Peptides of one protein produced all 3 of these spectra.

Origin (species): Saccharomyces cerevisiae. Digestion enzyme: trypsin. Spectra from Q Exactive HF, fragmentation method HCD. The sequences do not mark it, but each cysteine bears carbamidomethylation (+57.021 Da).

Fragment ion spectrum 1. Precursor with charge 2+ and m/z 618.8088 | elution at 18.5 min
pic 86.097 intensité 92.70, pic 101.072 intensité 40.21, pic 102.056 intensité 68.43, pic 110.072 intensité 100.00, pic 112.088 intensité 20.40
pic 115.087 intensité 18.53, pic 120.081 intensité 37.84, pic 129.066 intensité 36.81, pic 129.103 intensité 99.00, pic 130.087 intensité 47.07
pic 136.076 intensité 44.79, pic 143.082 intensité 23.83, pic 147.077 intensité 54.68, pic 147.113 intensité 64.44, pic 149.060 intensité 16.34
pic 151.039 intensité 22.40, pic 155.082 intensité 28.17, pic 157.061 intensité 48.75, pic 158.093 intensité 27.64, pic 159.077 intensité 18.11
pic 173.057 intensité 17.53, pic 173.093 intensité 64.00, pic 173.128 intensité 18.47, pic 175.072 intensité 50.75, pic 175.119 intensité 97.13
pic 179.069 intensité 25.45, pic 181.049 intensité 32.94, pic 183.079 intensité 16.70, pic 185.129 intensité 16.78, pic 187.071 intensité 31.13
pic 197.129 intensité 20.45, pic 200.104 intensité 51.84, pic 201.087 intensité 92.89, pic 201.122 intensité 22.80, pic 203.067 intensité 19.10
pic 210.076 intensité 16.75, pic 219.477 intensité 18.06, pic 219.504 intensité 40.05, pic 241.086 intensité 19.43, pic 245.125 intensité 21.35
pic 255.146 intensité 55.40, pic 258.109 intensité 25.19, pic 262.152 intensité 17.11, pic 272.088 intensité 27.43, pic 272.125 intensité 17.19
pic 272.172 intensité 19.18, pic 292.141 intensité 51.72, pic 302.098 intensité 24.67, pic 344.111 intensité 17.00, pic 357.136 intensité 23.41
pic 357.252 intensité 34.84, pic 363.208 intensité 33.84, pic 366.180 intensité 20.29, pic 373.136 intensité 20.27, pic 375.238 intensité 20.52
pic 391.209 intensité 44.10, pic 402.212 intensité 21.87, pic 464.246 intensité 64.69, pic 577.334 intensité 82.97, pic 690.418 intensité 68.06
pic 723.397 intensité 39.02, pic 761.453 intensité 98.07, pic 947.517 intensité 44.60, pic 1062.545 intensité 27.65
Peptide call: SSDGEALLTTSR
Estimated confidence: 99%
Fragment annotation:
pic 86.097 intensité 92.70 [imm(L/I)], pic 101.072 intensité 40.21 [unknown], pic 102.056 intensité 68.43 [imm(E)], pic 110.072 intensité 100.00 [unknown], pic 112.088 intensité 20.40 [imm(R-NH3)]
pic 115.087 intensité 18.53 [unknown], pic 120.081 intensité 37.84 [unknown], pic 129.066 intensité 36.81 [unknown], pic 129.103 intensité 99.00 [unknown], pic 130.087 intensité 47.07 [unknown]
pic 136.076 intensité 44.79 [unknown], pic 143.082 intensité 23.83 [unknown], pic 147.077 intensité 54.68 [a2+], pic 147.113 intensité 64.44 [unknown], pic 149.060 intensité 16.34 [unknown]
pic 151.039 intensité 22.40 [unknown], pic 155.082 intensité 28.17 [unknown], pic 157.061 intensité 48.75 [b2-H2O+], pic 158.093 intensité 27.64 [y1-NH3+], pic 159.077 intensité 18.11 [unknown]
pic 173.057 intensité 17.53 [unknown], pic 173.093 intensité 64.00 [unknown], pic 173.128 intensité 18.47 [unknown], pic 175.072 intensité 50.75 [b2+], pic 175.119 intensité 97.13 [y1+]
pic 179.069 intensité 25.45 [unknown], pic 181.049 intensité 32.94 [unknown], pic 183.079 intensité 16.70 [unknown], pic 185.129 intensité 16.78 [unknown], pic 187.071 intensité 31.13 [unknown]
pic 197.129 intensité 20.45 [unknown], pic 200.104 intensité 51.84 [unknown], pic 201.087 intensité 92.89 [unknown], pic 201.122 intensité 22.80 [unknown], pic 203.067 intensité 19.10 [unknown]
pic 210.076 intensité 16.75 [unknown], pic 219.477 intensité 18.06 [unknown], pic 219.504 intensité 40.05 [unknown], pic 241.086 intensité 19.43 [unknown], pic 245.125 intensité 21.35 [y2-NH3+]
pic 255.146 intensité 55.40 [unknown], pic 258.109 intensité 25.19 [internal GEA], pic 262.152 intensité 17.11 [y2+], pic 272.088 intensité 27.43 [b3-H2O+], pic 272.125 intensité 17.19 [unknown]
pic 272.172 intensité 19.18 [unknown], pic 292.141 intensité 51.72 [unknown], pic 302.098 intensité 24.67 [internal DGE], pic 344.111 intensité 17.00 [unknown], pic 357.136 intensité 23.41 [unknown]
pic 357.252 intensité 34.84 [unknown], pic 363.208 intensité 33.84 [unknown], pic 366.180 intensité 20.29 [unknown], pic 373.136 intensité 20.27 [internal DGEA], pic 375.238 intensité 20.52 [unknown]
pic 391.209 intensité 44.10 [unknown], pic 402.212 intensité 21.87 [unknown], pic 464.246 intensité 64.69 [y4+], pic 577.334 intensité 82.97 [y5+], pic 690.418 intensité 68.06 [y6+]
pic 723.397 intensité 39.02 [unknown], pic 761.453 intensité 98.07 [y7+], pic 947.517 intensité 44.60 [y9+], pic 1062.545 intensité 27.65 [y10+]

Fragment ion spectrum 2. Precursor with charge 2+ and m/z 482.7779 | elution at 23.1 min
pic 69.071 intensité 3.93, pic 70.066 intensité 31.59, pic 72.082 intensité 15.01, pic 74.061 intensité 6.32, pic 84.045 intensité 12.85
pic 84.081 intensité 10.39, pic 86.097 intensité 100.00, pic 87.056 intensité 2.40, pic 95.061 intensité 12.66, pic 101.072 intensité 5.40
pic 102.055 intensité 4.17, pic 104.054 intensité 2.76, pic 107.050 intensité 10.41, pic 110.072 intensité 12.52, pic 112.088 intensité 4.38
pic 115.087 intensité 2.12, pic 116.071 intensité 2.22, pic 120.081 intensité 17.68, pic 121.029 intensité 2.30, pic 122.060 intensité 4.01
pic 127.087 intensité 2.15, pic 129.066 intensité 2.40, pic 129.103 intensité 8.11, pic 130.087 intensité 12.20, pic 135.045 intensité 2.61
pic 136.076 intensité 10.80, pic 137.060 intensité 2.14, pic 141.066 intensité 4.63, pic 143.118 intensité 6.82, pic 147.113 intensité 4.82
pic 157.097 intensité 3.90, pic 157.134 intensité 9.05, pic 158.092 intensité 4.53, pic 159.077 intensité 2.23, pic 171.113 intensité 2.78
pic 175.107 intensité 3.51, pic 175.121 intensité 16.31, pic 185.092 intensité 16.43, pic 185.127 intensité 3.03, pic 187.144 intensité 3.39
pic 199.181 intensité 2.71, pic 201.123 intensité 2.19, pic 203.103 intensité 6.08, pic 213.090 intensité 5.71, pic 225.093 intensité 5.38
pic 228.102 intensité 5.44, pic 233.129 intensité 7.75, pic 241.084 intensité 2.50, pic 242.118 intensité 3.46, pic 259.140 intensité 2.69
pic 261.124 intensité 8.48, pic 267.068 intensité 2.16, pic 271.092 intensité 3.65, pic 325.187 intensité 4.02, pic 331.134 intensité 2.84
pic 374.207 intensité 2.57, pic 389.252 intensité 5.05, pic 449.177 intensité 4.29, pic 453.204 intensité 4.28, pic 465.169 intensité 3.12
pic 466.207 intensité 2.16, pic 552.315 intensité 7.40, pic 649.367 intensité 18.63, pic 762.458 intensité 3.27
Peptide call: TTLPYLTR
Estimated confidence: 99%
Fragment annotation:
pic 69.071 intensité 3.93 [unknown], pic 70.066 intensité 31.59 [imm(P)], pic 72.082 intensité 15.01 [unknown], pic 74.061 intensité 6.32 [a1+], pic 84.045 intensité 12.85 [unknown]
pic 84.081 intensité 10.39 [unknown], pic 86.097 intensité 100.00 [imm(L/I)], pic 87.056 intensité 2.40 [unknown], pic 95.061 intensité 12.66 [unknown], pic 101.072 intensité 5.40 [unknown]
pic 102.055 intensité 4.17 [unknown], pic 104.054 intensité 2.76 [unknown], pic 107.050 intensité 10.41 [unknown], pic 110.072 intensité 12.52 [unknown], pic 112.088 intensité 4.38 [imm(R-NH3)]
pic 115.087 intensité 2.12 [unknown], pic 116.071 intensité 2.22 [unknown], pic 120.081 intensité 17.68 [unknown], pic 121.029 intensité 2.30 [unknown], pic 122.060 intensité 4.01 [unknown]
pic 127.087 intensité 2.15 [unknown], pic 129.066 intensité 2.40 [unknown], pic 129.103 intensité 8.11 [unknown], pic 130.087 intensité 12.20 [unknown], pic 135.045 intensité 2.61 [unknown]
pic 136.076 intensité 10.80 [imm(Y)], pic 137.060 intensité 2.14 [unknown], pic 141.066 intensité 4.63 [unknown], pic 143.118 intensité 6.82 [unknown], pic 147.113 intensité 4.82 [unknown]
pic 157.097 intensité 3.90 [unknown], pic 157.134 intensité 9.05 [unknown], pic 158.092 intensité 4.53 [y1-NH3+], pic 159.077 intensité 2.23 [unknown], pic 171.113 intensité 2.78 [unknown]
pic 175.107 intensité 3.51 [a2+], pic 175.121 intensité 16.31 [y1+], pic 185.092 intensité 16.43 [b2-H2O+], pic 185.127 intensité 3.03 [unknown], pic 187.144 intensité 3.39 [unknown]
pic 199.181 intensité 2.71 [unknown], pic 201.123 intensité 2.19 [unknown], pic 203.103 intensité 6.08 [b2+], pic 213.090 intensité 5.71 [unknown], pic 225.093 intensité 5.38 [unknown]
pic 228.102 intensité 5.44 [unknown], pic 233.129 intensité 7.75 [internal PY-CO], pic 241.084 intensité 2.50 [unknown], pic 242.118 intensité 3.46 [unknown], pic 259.140 intensité 2.69 [y2-NH3+]
pic 261.124 intensité 8.48 [internal PY], pic 267.068 intensité 2.16 [unknown], pic 271.092 intensité 3.65 [unknown], pic 325.187 intensité 4.02 [y5++], pic 331.134 intensité 2.84 [unknown]
pic 374.207 intensité 2.57 [internal LPY], pic 389.252 intensité 5.05 [y3+], pic 449.177 intensité 4.29 [unknown], pic 453.204 intensité 4.28 [unknown], pic 465.169 intensité 3.12 [unknown]
pic 466.207 intensité 2.16 [unknown], pic 552.315 intensité 7.40 [y4+], pic 649.367 intensité 18.63 [y5+], pic 762.458 intensité 3.27 [y6+]

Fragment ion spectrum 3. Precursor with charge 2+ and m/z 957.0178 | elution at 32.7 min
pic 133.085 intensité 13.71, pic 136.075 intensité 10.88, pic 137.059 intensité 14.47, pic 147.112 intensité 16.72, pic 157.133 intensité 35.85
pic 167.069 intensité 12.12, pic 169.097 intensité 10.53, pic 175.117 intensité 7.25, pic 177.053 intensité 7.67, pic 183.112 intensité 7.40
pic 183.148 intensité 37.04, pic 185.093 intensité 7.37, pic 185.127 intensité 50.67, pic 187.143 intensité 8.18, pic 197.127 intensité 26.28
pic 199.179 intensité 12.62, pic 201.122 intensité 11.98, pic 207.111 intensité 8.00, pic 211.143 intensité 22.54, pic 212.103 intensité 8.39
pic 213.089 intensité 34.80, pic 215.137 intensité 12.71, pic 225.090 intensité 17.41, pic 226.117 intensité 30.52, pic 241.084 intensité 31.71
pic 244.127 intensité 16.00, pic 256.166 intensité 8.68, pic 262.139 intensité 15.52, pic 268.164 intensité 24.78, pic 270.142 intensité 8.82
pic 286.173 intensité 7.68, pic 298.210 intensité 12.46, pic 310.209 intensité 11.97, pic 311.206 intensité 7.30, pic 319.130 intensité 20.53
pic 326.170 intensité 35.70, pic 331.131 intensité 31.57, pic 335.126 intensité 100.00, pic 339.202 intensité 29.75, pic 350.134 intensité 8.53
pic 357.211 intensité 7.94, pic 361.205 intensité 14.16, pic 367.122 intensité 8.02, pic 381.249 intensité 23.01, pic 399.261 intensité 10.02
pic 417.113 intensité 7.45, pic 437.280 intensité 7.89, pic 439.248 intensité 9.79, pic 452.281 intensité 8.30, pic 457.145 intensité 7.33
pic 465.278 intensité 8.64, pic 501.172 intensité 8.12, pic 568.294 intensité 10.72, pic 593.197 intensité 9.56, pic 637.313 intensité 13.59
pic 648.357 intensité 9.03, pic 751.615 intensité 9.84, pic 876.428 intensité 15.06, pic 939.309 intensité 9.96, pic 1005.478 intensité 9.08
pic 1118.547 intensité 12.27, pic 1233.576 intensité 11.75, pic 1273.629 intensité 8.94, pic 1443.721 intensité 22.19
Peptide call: ALLTAPIDLENNSSIVDK
Estimated confidence: 99%
Fragment annotation:
pic 133.085 intensité 13.71 [unknown], pic 136.075 intensité 10.88 [unknown], pic 137.059 intensité 14.47 [unknown], pic 147.112 intensité 16.72 [y1+], pic 157.133 intensité 35.85 [a2+]
pic 167.069 intensité 12.12 [unknown], pic 169.097 intensité 10.53 [unknown], pic 175.117 intensité 7.25 [unknown], pic 177.053 intensité 7.67 [unknown], pic 183.112 intensité 7.40 [unknown]
pic 183.148 intensité 37.04 [unknown], pic 185.093 intensité 7.37 [unknown], pic 185.127 intensité 50.67 [b2+], pic 187.143 intensité 8.18 [unknown], pic 197.127 intensité 26.28 [unknown]
pic 199.179 intensité 12.62 [unknown], pic 201.122 intensité 11.98 [unknown], pic 207.111 intensité 8.00 [unknown], pic 211.143 intensité 22.54 [unknown], pic 212.103 intensité 8.39 [unknown]
pic 213.089 intensité 34.80 [unknown], pic 215.137 intensité 12.71 [unknown], pic 225.090 intensité 17.41 [unknown], pic 226.117 intensité 30.52 [unknown], pic 241.084 intensité 31.71 [unknown]
pic 244.127 intensité 16.00 [y2-H2O+], pic 256.166 intensité 8.68 [unknown], pic 262.139 intensité 15.52 [y2+], pic 268.164 intensité 24.78 [internal LTA-H2O], pic 270.142 intensité 8.82 [internal TAP]
pic 286.173 intensité 7.68 [internal LTA], pic 298.210 intensité 12.46 [b3+], pic 310.209 intensité 11.97 [unknown], pic 311.206 intensité 7.30 [unknown], pic 319.130 intensité 20.53 [unknown]
pic 326.170 intensité 35.70 [internal PID], pic 331.131 intensité 31.57 [unknown], pic 335.126 intensité 100.00 [unknown], pic 339.202 intensité 29.75 [unknown], pic 350.134 intensité 8.53 [unknown]
pic 357.211 intensité 7.94 [unknown], pic 361.205 intensité 14.16 [y3+], pic 367.122 intensité 8.02 [unknown], pic 381.249 intensité 23.01 [b4-H2O+], pic 399.261 intensité 10.02 [b4+]
pic 417.113 intensité 7.45 [unknown], pic 437.280 intensité 7.89 [unknown], pic 439.248 intensité 9.79 [unknown], pic 452.281 intensité 8.30 [b5-H2O+], pic 457.145 intensité 7.33 [unknown]
pic 465.278 intensité 8.64 [unknown], pic 501.172 intensité 8.12 [unknown], pic 568.294 intensité 10.72 [internal PIDLE], pic 593.197 intensité 9.56 [unknown], pic 637.313 intensité 13.59 [unknown]
pic 648.357 intensité 9.03 [y6+], pic 751.615 intensité 9.84 [unknown], pic 876.428 intensité 15.06 [y8+], pic 939.309 intensité 9.96 [unknown], pic 1005.478 intensité 9.08 [y9+]
pic 1118.547 intensité 12.27 [y10+], pic 1233.576 intensité 11.75 [y11+], pic 1273.629 intensité 8.94 [unknown], pic 1443.721 intensité 22.19 [y13+]

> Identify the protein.
Regulator of V-ATPase in vacuolar membrane protein 1 (RAV1, P47104).

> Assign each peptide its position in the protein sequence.
SSDGEALLTTSR (395-406), TTLPYLTR (847-854), ALLTAPIDLENNSSIVDK (1110-1127).

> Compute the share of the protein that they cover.
Coverage 3% (38/1357 residues).